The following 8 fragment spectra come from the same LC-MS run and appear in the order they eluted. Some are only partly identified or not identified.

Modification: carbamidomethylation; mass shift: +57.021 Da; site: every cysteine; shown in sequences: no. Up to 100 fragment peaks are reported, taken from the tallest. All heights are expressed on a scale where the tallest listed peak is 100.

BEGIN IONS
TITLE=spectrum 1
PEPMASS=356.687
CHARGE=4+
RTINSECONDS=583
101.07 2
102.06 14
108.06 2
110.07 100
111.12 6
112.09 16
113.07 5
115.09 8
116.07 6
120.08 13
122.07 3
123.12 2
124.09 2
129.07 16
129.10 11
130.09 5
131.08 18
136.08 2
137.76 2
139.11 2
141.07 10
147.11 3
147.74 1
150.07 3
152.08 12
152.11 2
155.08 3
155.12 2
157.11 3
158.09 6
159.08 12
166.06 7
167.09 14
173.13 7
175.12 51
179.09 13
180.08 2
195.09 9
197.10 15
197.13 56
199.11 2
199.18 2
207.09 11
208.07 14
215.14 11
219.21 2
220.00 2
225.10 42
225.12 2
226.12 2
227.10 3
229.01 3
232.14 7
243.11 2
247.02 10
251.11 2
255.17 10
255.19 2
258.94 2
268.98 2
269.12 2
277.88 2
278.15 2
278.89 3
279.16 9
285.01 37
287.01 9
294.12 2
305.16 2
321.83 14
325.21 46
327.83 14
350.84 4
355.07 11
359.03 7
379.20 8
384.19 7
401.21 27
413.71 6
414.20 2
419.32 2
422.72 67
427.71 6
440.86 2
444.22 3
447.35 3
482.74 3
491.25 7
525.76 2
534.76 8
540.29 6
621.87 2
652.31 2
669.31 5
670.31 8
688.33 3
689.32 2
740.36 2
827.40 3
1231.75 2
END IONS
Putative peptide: ELLSHSAERPER
Reliability: 99%
Could also be: n/a
From protein: Guanine nucleotide exchange factor VAV2 (VAV2, P52735) | Location: 345-356
Ion assignments:
- 110.07: imm. H
- 422.72: y7++
- 175.12: y1
- 401.21: y3
- 112.09: imm. R-NH3
- 102.06: a1
- 327.83: y8+++
- 215.14: a2
- 279.16: y4++
- 379.20: y6++
- 534.76: y9++
- 384.19: y3-NH3
- 491.25: y8++
- 540.29: y4-NH3
- 158.09: y1-NH3
- 413.71: y7-H2O++
- 482.74: y8-NH3++
- 827.40: y7-NH3
- 157.11: y1-H2O
- 444.22: int SAER
- 525.76: y9-H2O++
- 414.20: y7-NH3++
- 225.12: b2-H2O
- 740.36: y6-NH3

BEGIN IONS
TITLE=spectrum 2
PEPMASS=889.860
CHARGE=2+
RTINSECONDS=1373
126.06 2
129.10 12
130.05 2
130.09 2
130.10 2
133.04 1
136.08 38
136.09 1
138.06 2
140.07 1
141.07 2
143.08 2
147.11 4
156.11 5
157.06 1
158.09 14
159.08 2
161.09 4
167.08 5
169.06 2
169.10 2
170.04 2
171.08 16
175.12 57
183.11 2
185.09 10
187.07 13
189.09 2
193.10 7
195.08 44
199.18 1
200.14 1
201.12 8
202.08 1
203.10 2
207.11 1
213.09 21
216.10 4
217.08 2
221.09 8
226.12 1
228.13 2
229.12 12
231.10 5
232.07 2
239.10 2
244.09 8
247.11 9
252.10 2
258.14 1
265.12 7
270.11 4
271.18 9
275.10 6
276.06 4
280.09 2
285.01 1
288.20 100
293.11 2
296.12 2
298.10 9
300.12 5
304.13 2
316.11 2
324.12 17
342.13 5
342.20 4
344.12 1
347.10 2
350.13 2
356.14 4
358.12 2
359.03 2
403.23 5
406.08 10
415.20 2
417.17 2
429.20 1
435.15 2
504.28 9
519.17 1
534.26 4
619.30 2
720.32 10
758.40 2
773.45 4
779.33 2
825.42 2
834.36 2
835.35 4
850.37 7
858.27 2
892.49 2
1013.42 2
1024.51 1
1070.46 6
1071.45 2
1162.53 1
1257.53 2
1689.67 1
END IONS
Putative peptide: (ac)-STEYGEGYACDTDLR
Reliability: 99%
Could also be: n/a
From protein: Uromodulin (UMOD, P07911) | Location: 186-200
Ion assignments:
- 288.20: y2
- 175.12: y1
- 136.08: imm. Y
- 213.09: b2-H2O
- 158.09: y1-NH3
- 187.07: int GE
- 229.12: int DL
- 504.28: y4
- 271.18: y2-NH3
- 221.09: int YG
- 244.09: int GEG
- 201.12: int DL-CO
- 850.37: y7
- 193.10: int YG-CO
- 265.12: int EY-CO
- 275.10: int EY-H2O
- 1070.46: y9
- 231.10: b2
- 342.13: b3-H2O
- 403.23: y3
- 276.06: int CD
- 169.06: int GE-H2O
- 189.09: int DT-CO
- 203.10: a2
- 1013.42: y8
- 619.30: y5
- 779.33: y6
- 350.13: int EYG
- 232.07: int AC
- 217.08: int DT
- 159.08: int GE-CO
- 130.05: b1
- 293.11: int EY
- 347.10: int ACD
- 133.04: imm. C(cam)

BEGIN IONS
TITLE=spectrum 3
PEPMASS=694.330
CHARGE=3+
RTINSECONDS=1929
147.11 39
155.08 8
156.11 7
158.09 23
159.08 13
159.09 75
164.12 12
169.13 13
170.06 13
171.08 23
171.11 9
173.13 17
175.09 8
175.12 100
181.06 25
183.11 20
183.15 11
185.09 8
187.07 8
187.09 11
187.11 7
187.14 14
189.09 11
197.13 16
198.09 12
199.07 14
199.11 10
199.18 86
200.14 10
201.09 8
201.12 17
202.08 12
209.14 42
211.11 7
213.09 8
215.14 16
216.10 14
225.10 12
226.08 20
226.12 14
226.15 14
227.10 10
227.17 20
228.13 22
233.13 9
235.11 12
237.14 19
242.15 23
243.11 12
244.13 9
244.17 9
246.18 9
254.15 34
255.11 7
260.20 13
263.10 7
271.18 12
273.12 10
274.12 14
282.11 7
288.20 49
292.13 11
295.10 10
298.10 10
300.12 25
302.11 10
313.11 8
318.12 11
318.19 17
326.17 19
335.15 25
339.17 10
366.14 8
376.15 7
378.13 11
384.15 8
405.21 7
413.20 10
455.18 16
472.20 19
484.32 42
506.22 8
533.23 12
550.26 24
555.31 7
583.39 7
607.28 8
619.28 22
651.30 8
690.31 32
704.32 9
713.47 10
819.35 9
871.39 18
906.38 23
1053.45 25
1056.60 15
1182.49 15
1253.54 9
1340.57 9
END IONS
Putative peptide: IIGTLQN(deam)SAEFSEAFHCR
Reliability: 40%
Could also be: IIGTLQ(deam)NSAEFSEAFHCR (prob. 30%); IIGTLQNSAEFSEAFHCR via the M+1 peak (prob. 25%)
From protein: Neprilysin (MME, P08473) | Location: 719-736
Ion assignments, assuming the first:
- 175.12: y1
- 199.18: a2
- 690.31: y5
- 335.15: y2
- 1053.45: y8
- 906.38: y7
- 158.09: y1-NH3
- 227.17: b2
- 472.20: y3
- 455.18: y3-NH3
- 1182.49: y9
- 318.12: y2-NH3
- 819.35: y6
- 1340.57: y11
- 1253.54: y10

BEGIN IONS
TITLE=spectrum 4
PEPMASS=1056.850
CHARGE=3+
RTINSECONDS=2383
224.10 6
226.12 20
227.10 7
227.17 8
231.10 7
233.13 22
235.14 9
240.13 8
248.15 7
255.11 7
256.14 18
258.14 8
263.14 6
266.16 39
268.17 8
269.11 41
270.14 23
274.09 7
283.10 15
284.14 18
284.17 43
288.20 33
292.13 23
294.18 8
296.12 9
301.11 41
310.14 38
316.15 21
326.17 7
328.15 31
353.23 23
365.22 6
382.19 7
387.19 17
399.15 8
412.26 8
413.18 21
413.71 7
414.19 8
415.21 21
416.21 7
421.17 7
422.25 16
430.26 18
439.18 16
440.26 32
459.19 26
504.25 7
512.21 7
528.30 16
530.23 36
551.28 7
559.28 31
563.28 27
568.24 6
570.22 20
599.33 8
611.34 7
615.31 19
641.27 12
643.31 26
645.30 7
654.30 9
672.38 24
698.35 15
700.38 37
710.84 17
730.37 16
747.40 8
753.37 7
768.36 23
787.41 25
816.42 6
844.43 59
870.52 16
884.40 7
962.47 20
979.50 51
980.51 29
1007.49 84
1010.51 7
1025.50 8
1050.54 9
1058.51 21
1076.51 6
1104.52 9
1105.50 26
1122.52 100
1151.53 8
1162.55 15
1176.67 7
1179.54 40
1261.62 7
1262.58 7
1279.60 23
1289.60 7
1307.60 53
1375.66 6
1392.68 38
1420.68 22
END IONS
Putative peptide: RPVSPYSGYN(deam)GQLLTSVYQPTEMALMHK
Reliability: 99%
Could also be: n/a
From protein: G-protein coupled receptor family C group 5 member C (GPRC5C, Q9NQ84) | Location: 353-380
Ion assignments:
- 1122.52: b10
- 1007.49: b9
- 844.43: b8
- 1307.60: b12
- 979.50: a9
- 284.17: y2
- 301.11: int N(deam)GQ
- 1179.54: b11
- 1392.68: a13
- 310.14: int PTE-H2O
- 700.38: b6
- 530.23: int PTEMA
- 440.26: b4
- 328.15: int PTE
- 643.31: int PTEMAL
- 459.19: int PTEM
- 1105.50: b10-NH3
- 787.41: b7
- 672.38: a6
- 353.23: b3
- 1279.60: a12
- 1420.68: b13
- 415.21: y3
- 710.84: b13++
- 528.30: y4
- 730.37: y6
- 422.25: b4-H2O
- 1104.52: b10-H2O
- 654.30: b12++
- 599.33: y5
- 412.26: a4
- 414.19: int N(deam)GQL
- 413.71: b8-H2O++
- 504.25: b9++
- 645.30: b12-H2O++
- 1289.60: b12-H2O
- 382.19: int LMH
- 568.24: int PYSGY

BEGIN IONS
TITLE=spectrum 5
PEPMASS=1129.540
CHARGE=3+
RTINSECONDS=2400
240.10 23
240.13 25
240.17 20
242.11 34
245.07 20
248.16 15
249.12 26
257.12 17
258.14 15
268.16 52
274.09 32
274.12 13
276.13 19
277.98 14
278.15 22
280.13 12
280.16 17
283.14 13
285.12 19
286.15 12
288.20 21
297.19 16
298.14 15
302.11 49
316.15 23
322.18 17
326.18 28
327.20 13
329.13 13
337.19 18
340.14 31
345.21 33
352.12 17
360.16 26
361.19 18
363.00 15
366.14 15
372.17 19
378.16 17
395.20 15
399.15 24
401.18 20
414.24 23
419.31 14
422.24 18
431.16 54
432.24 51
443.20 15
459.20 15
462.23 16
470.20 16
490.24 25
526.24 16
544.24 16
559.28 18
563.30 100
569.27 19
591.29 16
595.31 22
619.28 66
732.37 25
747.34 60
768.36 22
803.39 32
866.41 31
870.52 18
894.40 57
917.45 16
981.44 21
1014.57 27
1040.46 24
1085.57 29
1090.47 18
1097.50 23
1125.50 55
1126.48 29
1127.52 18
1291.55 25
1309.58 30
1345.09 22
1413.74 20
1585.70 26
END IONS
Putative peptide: FRGEEQFSSGPSFETISASGLNAALAHYSPTK
Reliability: 90%
Could also be: n/a
From protein: Xaa-Pro aminopeptidase 2 (XPNPEP2, O43895) | Location: 404-435
Ion assignments:
- 619.28: b5
- 747.34: b6
- 894.40: b7
- 1125.50: b10
- 432.24: y4
- 242.11: int SGP
- 345.21: y3
- 803.39: y7
- 1309.58: b12
- 1585.70: b14
- 732.37: y6
- 490.24: b4
- 1291.55: b12-H2O
- 240.13: int SGL-H2O
- 414.24: y4-H2O
- 1097.50: a10
- 595.31: y5
- 981.44: b8
- 372.17: int AHY
- 257.12: int NAA
- 322.18: int LAH
- 258.14: int SGL
- 248.16: y2
- 459.20: int AHYS
- 327.20: y3-H2O

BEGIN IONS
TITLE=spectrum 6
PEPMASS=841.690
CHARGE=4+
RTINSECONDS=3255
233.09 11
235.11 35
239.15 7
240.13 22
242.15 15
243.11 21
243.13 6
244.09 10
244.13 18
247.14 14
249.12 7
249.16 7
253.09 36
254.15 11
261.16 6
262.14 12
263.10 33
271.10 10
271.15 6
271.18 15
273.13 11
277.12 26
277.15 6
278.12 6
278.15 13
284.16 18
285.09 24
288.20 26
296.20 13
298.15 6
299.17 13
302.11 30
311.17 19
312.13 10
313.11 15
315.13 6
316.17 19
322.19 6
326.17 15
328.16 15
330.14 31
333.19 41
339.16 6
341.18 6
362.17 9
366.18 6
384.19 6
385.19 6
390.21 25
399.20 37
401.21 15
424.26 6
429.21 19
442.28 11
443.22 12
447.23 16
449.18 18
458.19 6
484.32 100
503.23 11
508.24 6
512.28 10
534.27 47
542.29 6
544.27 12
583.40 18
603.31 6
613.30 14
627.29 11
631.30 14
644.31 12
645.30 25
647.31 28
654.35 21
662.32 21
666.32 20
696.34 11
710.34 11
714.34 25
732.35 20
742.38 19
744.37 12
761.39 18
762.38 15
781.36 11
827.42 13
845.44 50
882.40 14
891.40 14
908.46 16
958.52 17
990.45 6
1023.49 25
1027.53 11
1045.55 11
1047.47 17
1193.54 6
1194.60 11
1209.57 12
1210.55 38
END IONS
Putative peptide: KQDATSTIISITNNVIGQGLVWDFVQSNWK via the M+1 peak
Reliability: 85%
Could also be: another sequence or form (prob. 15%)
From protein: Aminopeptidase N (ANPEP, P15144) | Location: 856-885
Ion assignments:
- 845.44: b8
- 534.27: y4
- 333.19: y2
- 330.14: int TNN
- 714.34: b7-H2O
- 1023.49: y8
- 645.30: y5-NH3
- 240.13: b2-NH3
- 662.32: y5
- 243.11: int GQG
- 732.35: b7
- 429.21: int TNNV
- 316.17: y2-NH3
- 761.39: y6
- 449.18: int WDF
- 958.52: b9
- 908.46: y7
- 447.23: y3
- 328.16: int NNV
- 631.30: b6
- 613.30: b6-H2O
- 827.42: b8-H2O
- 299.17: int IGQ
- 1209.57: y9
- 644.31: y5-H2O
- 544.27: b5
- 744.37: y6-NH3
- 443.22: b4
- 1194.60: y21-NH3++
- 1045.55: b10
- 312.13: int TNN-H2O
- 362.17: int DFV
- 239.15: b2-H2O
- 315.13: int QDA
- 603.31: a6

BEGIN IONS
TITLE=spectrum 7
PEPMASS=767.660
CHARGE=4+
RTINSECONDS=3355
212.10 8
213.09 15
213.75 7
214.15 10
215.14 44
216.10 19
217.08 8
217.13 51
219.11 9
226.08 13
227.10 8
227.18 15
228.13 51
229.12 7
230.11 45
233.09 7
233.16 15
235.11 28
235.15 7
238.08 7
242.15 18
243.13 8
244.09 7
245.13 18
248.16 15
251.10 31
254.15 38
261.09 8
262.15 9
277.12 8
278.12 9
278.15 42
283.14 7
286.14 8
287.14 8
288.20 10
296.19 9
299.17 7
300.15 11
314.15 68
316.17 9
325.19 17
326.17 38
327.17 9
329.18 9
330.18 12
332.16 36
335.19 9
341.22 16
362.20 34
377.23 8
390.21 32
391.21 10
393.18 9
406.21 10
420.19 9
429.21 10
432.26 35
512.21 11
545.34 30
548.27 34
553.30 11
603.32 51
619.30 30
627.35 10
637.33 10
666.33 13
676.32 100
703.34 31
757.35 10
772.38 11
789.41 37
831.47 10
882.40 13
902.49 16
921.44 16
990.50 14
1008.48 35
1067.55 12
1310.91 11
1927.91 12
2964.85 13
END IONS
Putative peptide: KVETNMAFSPFSIASLLTQVLLGAGENTK via the M+1 peak
Reliability: 90%
Could also be: n/a
From protein: Plasma protease C1 inhibitor (SERPING1, P05155) | Location: 162-190
Ion assignments:
- 676.32: y7
- 314.15: int FSP-H2O
- 789.41: y8
- 332.16: int FSP
- 1008.48: b9
- 362.20: y3
- 548.27: y5
- 703.34: b6
- 619.30: y6
- 242.15: int LGA
- 902.49: y9
- 921.44: b8
- 341.22: int QVL
- 248.16: y2
- 772.38: y8-NH3
- 757.35: b7-NH3
- 329.18: int TQV
- 299.17: int LGAG

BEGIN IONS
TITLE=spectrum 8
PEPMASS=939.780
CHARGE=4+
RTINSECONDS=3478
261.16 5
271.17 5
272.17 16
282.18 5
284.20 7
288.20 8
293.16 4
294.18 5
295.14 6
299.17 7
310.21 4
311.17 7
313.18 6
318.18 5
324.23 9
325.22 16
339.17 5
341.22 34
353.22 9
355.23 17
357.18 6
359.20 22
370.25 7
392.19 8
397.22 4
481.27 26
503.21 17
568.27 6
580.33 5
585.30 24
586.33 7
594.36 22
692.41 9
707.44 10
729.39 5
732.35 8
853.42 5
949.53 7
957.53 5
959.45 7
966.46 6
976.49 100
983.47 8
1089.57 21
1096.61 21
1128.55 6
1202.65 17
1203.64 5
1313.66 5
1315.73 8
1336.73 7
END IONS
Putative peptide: NLLANVDGWPILLGLTGVPAALQ(deam)LLLLPFFPESPR
Reliability: 35%
Could also be: NLLAN(deam)VDGWPILLGLTGVPAALQLLLLPFFPESPR (prob. 35%); NLLANVDGWPILLGLTGVPAALQLLLLPFFPESPR via the M+1 peak (prob. 15%); another sequence or form (prob. 15%)
From protein: Solute carrier family 2, facilitated glucose transporter member 5 (SLC2A5, P22732) | Location: 184-218
Ion assignments, assuming the first:
- 976.49: y8
- 341.22: b3
- 585.30: y5
- 359.20: y3
- 1089.57: y9
- 1202.65: y10
- 272.17: y2
- 324.23: int PIL
- 353.22: int PAAL
- 732.35: y6
- 1315.73: y11
- 392.19: int PFF
- 299.17: int LAN
- 284.20: int LLG
- 959.45: y8-NH3
- 966.46: b9-NH3
- 568.27: y5-NH3
- 397.22: int WPI
- 293.16: y5++

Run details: The biological material was derived from Homo sapiens. The study asks whether protein cargo in exosomes stays ubiquitylated, by profiling the proteome and ubiquitylation sites of human urinary exosomes. Exosome proteins were fractionated and analysed as a total proteome. Ubiquitin-remnant peptides were enriched by immunoprecipitation to map ubiquitylation sites and linkage types. Urinary exosomes isolated from human urine; proteins digested, peptides fractionated for deep proteome analysis; ubiquitin-remnant (K-GG) peptides enriched by immunoprecipitation; LC-MS/MS on Q Exactive. Proteins were subjected to digestion with trypsin. MS/MS fragmentation: HCD.